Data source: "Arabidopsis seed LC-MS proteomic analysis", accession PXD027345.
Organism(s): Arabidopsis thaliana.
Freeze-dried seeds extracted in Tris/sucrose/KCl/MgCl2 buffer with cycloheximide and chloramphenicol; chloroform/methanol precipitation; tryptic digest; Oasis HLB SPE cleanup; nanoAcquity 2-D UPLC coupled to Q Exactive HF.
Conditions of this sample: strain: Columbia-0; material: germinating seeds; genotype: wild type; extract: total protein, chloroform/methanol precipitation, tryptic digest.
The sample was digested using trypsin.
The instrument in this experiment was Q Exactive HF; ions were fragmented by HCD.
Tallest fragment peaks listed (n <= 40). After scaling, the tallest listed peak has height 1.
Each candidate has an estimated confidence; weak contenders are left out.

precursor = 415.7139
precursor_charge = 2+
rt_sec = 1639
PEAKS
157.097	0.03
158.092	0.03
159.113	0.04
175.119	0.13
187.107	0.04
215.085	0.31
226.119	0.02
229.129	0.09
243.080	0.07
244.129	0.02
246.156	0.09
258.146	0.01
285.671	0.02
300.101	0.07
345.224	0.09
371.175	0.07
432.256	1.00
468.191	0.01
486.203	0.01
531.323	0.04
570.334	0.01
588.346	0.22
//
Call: not identified